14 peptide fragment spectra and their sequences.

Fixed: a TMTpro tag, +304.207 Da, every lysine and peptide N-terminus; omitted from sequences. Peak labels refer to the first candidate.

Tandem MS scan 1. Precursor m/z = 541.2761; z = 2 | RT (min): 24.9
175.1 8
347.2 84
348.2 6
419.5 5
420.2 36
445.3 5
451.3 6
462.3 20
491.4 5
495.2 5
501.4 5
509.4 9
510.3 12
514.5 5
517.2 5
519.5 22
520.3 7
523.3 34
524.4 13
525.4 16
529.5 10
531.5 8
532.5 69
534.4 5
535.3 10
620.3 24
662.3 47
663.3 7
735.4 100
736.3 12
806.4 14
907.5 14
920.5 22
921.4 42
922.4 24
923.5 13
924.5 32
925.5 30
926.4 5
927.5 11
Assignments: 735.4 (b4+); 347.2 (y3+); 532.5 (p-H2O++); 662.3 (y6+); 420.2 (b1+); 620.3 (b3+); 462.3 (y4+); 806.4 (b5+); 907.5 (b6+); 736.3 (b4+ 13C); 175.1 (y1+); 663.3 (y6+ 13C); 445.3 (y4-NH3+); 491.4 (b2+)
Plausible peptides: {"DAEDATR": 0.98}
Modifications: only the fixed ones | Formula: C37[13C]7H73N11[15N]2O18 | Matched intensity: 55% | Bond coverage: 6 of 6 | Neutral mass: 1080.538 Da

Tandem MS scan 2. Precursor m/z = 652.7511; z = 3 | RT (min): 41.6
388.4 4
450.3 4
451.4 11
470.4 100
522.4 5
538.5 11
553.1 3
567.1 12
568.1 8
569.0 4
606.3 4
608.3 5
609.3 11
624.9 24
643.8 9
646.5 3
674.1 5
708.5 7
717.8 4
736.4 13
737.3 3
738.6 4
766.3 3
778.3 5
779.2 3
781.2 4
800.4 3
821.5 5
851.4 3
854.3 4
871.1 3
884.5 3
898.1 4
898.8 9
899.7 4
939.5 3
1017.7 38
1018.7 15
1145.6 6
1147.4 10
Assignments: 470.4 (b3++); 1017.7 (y7+); 624.9 (b6++); 567.1 (y8++); 451.4 (y1+); 609.3 (y3+); 708.5 (y4+); 522.4 (y2+); 821.5 (y5+); 939.5 (b3+)
Plausible peptides: {"SKDPVIVSAK": 0.99}
Modifications: only the fixed ones | Formula: C70[13C]21H157N15[15N]6O24 | Matched intensity: 57% | Bond coverage: 7 of 9 | Neutral mass: 1955.231 Da

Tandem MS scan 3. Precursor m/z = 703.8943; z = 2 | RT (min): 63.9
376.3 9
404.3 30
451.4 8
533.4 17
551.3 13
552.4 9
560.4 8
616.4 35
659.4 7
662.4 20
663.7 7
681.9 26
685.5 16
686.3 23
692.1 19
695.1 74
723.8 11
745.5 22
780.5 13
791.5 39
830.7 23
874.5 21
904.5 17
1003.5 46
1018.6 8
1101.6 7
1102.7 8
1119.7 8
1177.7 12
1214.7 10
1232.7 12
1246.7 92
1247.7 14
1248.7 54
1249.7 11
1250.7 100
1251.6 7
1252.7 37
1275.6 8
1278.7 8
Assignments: 695.1 (p-H2O++); 1003.5 (y8+); 791.5 (b4+); 616.4 (y5+); 404.3 (b1+); 745.5 (y6+); 874.5 (y7+); 662.4 (b3+); 533.4 (b2+); 904.5 (b5+); 1232.7 (b8+); 1214.7 (b8-H2O+); 376.3 (a1+); 1119.7 (b7+); 1018.6 (b6+); 1102.7 (b7-NH3+); 1101.6 (b7-H2O+)
Plausible peptides: {"VEEEINTLR": 0.99}
Modifications: only the fixed ones | Formula: C54[13C]7H104N14[15N]2O21 | Matched intensity: 42% | Bond coverage: 8 of 8 | Neutral mass: 1405.774 Da

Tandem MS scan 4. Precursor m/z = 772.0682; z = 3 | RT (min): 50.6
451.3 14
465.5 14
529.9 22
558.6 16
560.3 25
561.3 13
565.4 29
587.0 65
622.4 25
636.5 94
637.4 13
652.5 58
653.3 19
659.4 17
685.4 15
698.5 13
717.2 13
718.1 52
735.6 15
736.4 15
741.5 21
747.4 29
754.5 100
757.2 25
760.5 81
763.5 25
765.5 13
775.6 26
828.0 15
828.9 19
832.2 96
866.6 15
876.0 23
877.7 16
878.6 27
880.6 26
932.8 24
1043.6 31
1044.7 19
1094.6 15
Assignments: 832.2 (b13++); 636.5 (b10++); 587.0 (b9++); 652.5 (y3+); 718.1 (b11++); 1043.6 (y6+); 565.4 (y2+); 880.6 (y5+); 775.6 (b12++); 932.8 (b15++); 529.9 (b7++); 1044.7 (y6+ 13C); 653.3 (y3+ 13C); 558.6 (b8++); 866.6 (b14-H2O++); 451.3 (y1+); 465.5 (b6++); 765.5 (y4+)
Plausible peptides: {"GEHTEAEGGVYDISNK": 0.99}
Modifications: only the fixed ones | Formula: C87[13C]14H158N22[15N]4O35 | Matched intensity: 53% | Bond coverage: 10 of 15 | Neutral mass: 2313.183 Da

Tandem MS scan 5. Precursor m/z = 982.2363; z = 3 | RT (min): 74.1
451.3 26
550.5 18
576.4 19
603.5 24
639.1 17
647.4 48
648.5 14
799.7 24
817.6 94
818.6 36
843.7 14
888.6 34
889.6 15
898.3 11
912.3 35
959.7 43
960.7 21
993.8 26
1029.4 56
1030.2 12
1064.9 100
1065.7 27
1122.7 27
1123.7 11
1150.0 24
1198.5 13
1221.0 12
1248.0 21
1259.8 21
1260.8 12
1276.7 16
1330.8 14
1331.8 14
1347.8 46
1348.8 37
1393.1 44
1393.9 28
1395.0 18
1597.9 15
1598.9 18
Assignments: 1064.9 (b19++); 817.6 (y5+); 1029.4 (b18++); 647.4 (b4+); 1347.8 (b11+); 959.7 (y7+); 1348.8 (b11+ 13C); 818.6 (y5+ 13C); 912.3 (b16++); 888.6 (y6+); 1122.7 (y8+); 993.8 (b17++); 451.3 (y1+); 603.5 (b9++); 1150.0 (y20++); 799.7 (y13++); 1259.8 (y9+); 1248.0 (b23++); 960.7 (y7+ 13C); 576.4 (b3+); 1598.9 (y13+ 13C); 550.5 (y2+); 639.1 (b10++); 1276.7 (b10+); 889.6 (y6+ 13C); 1597.9 (y13+); 843.7 (b15++ or b6+); 1331.8 (y10+ 13C); 648.5 (b4+ 13C); 1330.8 (y10+); 1198.5 (b22++); 1260.8 (y9+ 13C); 1221.0 (y22++); 1123.7 (y8+ 13C)
Plausible peptides: {"TVAAPVAQYAAPAVAHYAAPAVVK": 0.99}
Modifications: only the fixed ones | Formula: C125[13C]14H220N30[15N]4O35 | Matched intensity: 87% | Bond coverage: 14 of 23 | Neutral mass: 2943.687 Da

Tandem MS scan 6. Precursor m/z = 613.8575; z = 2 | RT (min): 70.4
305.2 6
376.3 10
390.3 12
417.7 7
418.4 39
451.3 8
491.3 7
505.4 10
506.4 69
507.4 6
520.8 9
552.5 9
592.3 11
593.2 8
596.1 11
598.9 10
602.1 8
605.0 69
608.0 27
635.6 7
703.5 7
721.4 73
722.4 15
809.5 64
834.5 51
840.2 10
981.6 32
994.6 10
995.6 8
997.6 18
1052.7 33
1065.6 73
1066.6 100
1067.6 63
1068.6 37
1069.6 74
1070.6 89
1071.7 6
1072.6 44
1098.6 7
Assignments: 721.4 (b4+); 605.0 (p-H2O++); 506.4 (y4+); 809.5 (y7+); 834.5 (b5+); 418.4 (b1+); 1052.7 (b7+); 981.6 (b6+); 722.4 (y6+); 390.3 (a1+); 592.3 (b3+); 376.3 (y3-NH3+); 505.4 (b2+); 703.5 (b4-H2O+); 507.4 (y4+ 13C)
Plausible peptides: {"ISSELFAR": 0.99}
Modifications: only the fixed ones | Formula: C49[13C]7H92N12[15N]2O16 | Matched intensity: 43% | Bond coverage: 7 of 7 | Neutral mass: 1225.700 Da

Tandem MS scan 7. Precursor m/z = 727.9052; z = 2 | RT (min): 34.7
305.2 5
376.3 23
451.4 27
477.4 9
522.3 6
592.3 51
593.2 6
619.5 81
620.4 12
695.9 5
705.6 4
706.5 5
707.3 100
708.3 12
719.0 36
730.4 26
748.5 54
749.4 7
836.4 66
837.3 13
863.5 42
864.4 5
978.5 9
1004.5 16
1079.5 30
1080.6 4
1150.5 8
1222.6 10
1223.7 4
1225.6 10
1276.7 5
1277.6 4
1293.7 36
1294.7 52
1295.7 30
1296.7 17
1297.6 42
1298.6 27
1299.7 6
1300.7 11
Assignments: 707.3 (b4+); 619.5 (y3+); 836.4 (b5+); 748.5 (y4+); 592.3 (b3+); 863.5 (y5+); 719.0 (p-H2O++); 1079.5 (y7+); 451.4 (y1+); 730.4 (y4-H2O+); 376.3 (b1+); 1004.5 (b7+); 837.3 (b5+ 13C); 708.3 (b4+ 13C); 620.4 (y3+ 13C); 978.5 (y6+); 477.4 (b2+); 749.4 (y4+ 13C); 522.3 (y2+); 593.2 (b3+ 13C); 864.4 (y5+ 13C); 1080.6 (y7+ 13C)
Plausible peptides: {"ATDDEPAK": 0.99}
Modifications: only the fixed ones | Formula: C50[13C]14H105N11[15N]4O22 | Matched intensity: 69% | Bond coverage: 7 of 7 | Neutral mass: 1453.796 Da

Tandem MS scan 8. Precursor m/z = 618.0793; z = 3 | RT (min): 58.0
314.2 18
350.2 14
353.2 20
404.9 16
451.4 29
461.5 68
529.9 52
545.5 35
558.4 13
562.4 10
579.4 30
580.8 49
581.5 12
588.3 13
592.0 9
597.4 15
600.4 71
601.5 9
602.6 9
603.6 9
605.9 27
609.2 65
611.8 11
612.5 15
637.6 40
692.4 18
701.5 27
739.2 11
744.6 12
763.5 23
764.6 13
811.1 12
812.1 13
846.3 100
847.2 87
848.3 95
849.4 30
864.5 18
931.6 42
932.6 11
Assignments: 461.5 (b3++); 580.8 (b6++); 931.6 (y6+); 637.6 (b7++); 545.5 (b5++); 579.4 (y2+); 451.4 (y1+); 701.5 (b8++); 763.5 (y4+); 692.4 (y3+ or b8-H2O++); 404.9 (b2++); 764.6 (y4+ 13C); 932.6 (y6+ 13C); 739.2 (y8++); 562.4 (y2-NH3+)
Plausible peptides: {"AKLPAAIQK": 0.99}
Modifications: only the fixed ones | Formula: C67[13C]21H153N15[15N]6O20 | Matched intensity: 36% | Bond coverage: 7 of 8 | Neutral mass: 1851.216 Da

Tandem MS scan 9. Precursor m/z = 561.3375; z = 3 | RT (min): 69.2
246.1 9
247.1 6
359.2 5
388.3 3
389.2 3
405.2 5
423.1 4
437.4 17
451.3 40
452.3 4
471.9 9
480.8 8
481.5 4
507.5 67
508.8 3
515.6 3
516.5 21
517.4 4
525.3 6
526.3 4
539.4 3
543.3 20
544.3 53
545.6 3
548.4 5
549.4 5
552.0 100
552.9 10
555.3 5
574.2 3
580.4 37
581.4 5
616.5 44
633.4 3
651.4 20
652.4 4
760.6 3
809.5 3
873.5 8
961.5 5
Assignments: 552.0 (b8++); 507.5 (b7-H2O++); 616.5 (b9++); 451.3 (y1+); 580.4 (y2+); 516.5 (b7++); 651.4 (y3+); 437.4 (b5++); 471.9 (b6-H2O++); 480.8 (b6++); 873.5 (b5+); 581.4 (y2+ 13C); 405.2 (y5++); 452.3 (y1+ 13C); 652.4 (y3+ 13C); 809.5 (y5+); 760.6 (b4+)
Plausible peptides: {"IVQDISAAEK": 0.99}
Modifications: only the fixed ones | Formula: C62[13C]14H130N14[15N]4O23 | Matched intensity: 70% | Bond coverage: 6 of 9 | Neutral mass: 1680.991 Da

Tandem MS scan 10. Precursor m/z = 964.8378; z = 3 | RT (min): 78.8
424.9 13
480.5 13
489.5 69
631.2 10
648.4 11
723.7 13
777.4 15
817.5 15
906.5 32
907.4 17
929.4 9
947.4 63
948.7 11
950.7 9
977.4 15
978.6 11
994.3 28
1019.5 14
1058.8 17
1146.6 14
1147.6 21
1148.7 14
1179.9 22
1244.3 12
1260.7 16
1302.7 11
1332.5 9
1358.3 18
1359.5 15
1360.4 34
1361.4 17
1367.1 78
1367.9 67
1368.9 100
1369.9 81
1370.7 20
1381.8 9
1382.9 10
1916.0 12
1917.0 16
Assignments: 489.5 (y8++); 906.5 (b5+); 994.3 (y18++); 1179.9 (y21++); 1147.6 (b7+); 1058.8 (y19++); 907.4 (b5+ 13C); 1260.7 (b8+); 1917.0 (b15+ 13C); 977.4 (y8+); 777.4 (b4+); 1019.5 (b6+); 1148.7 (b7+ 13C); 1146.6 (y10-NH3+); 424.9 (y7++); 1916.0 (b15+); 1244.3 (y22++); 648.4 (b3+ or y5+); 978.6 (y8+ 13C)
Plausible peptides: {"TELEELQINAQGVADESLESTRR": 0.99}
Modifications: only the fixed ones | Formula: C114[13C]7H203N33[15N]2O46 | Matched intensity: 37% | Bond coverage: 9 of 22 | Neutral mass: 2891.492 Da

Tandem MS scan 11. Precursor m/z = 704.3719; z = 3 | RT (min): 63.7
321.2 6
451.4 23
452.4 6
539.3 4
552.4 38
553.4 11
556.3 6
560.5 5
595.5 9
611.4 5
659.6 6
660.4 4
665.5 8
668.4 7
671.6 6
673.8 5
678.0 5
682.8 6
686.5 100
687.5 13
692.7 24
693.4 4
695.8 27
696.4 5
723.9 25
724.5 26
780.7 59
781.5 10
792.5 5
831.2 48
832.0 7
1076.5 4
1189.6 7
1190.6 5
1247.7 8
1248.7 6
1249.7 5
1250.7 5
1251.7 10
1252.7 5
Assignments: 780.7 (b11++); 831.2 (b12++); 552.4 (y2+); 723.9 (b10++); 451.4 (y1+); 553.4 (y2+ 13C); 595.5 (b8++); 665.5 (y3+); 1189.6 (b8+); 452.4 (y1+ 13C); 560.5 (a3+); 1190.6 (b8+ 13C); 1076.5 (b7+)
Plausible peptides: {"DAPEDEDIQEITK": 0.90}
Modifications: only the fixed ones | Formula: C78[13C]14H149N17[15N]4O34 | Matched intensity: 43% | Bond coverage: 5 of 12 | Neutral mass: 2110.094 Da

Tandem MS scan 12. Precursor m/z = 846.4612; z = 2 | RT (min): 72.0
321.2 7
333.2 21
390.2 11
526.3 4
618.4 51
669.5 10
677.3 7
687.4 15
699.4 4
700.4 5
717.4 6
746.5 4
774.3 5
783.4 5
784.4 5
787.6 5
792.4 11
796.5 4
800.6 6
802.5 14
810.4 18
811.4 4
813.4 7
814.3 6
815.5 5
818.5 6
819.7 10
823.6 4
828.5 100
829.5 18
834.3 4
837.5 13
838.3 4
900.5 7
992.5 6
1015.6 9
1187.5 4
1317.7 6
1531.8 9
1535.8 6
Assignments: 837.5 (p-H2O++); 792.4 (b5+); 1015.6 (y9+); 677.3 (b4+); 813.4 (y7+); 900.5 (y8+); 992.5 (b7+); 1317.7 (b10+); 700.4 (y6+); 774.3 (b5-H2O+); 1187.5 (y11+); 796.5 (y7-NH3+)
Plausible peptides: {"SLGDDSLPIDVTR": 0.90}
Modifications: only the fixed ones | Formula: C66[13C]7H123N17[15N]2O26 | Matched intensity: 19% | Bond coverage: 6 of 12 | Neutral mass: 1690.908 Da

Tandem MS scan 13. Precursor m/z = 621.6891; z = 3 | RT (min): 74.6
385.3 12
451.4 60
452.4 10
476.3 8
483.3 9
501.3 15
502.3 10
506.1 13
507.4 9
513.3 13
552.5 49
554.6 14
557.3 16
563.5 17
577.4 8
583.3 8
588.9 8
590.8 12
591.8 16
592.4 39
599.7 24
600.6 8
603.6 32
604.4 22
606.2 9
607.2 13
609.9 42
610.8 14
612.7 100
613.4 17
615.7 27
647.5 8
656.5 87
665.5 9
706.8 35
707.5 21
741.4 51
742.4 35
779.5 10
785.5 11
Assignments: 656.5 (b9++); 451.4 (y1+); 552.5 (y2+); 706.8 (b10++); 599.7 (b8++); 501.3 (b2-H2O+); 452.4 (y1+ 13C); 779.5 (b4+); 507.4 (b6++); 665.5 (y3+)
Plausible peptides: {"DVPYFSGQLTK": 0.90}
Modifications: only the fixed ones | Formula: C74[13C]14H137N15[15N]4O24 | Matched intensity: 33% | Bond coverage: 5 of 10 | Neutral mass: 1862.045 Da

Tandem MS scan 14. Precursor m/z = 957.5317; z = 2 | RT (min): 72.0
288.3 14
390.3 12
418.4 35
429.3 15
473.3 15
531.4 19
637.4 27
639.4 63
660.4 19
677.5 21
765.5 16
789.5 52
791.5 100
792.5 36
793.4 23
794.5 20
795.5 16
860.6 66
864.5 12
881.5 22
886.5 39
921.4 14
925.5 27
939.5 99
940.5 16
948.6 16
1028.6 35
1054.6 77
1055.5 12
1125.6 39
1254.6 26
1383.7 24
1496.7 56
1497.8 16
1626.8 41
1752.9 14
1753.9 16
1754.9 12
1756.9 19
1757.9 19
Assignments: 939.5 (b6-H2O+ or y9-H2O+); 1054.6 (y10+); 860.6 (b5+); 1496.7 (y14+); 789.5 (b4+ or y7+); 1626.8 (b13+); 886.5 (y8+); 1125.6 (y11+); 1028.6 (b7+); 418.4 (b1+); 1254.6 (y12+); 1383.7 (y13+); 660.4 (b3+); 531.4 (b2+); 1497.8 (y14+ 13C); 948.6 (p-H2O++); 288.3 (y2+); 390.3 (a1+); 1055.5 (y10+ 13C)
Plausible peptides: {"IIEEAPAPGLSEDLR": 0.99}
Modifications: only the fixed ones | Formula: C78[13C]7H141N19[15N]2O28 | Matched intensity: 57% | Bond coverage: 7 of 14 | Neutral mass: 1913.049 Da

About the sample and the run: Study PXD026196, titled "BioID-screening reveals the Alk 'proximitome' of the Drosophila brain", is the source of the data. The origin of the sample is Drosophila melanogaster. Experimental condition: material: larval brain; extract: streptavidin pull-down of biotinylated proteins. Enzymatic digestion was performed using trypsin. The fragmentation method was CID, and the measurements were made on Orbitrap Fusion Lumos. The fragment scans are low resolution (about ±0.5 m/z).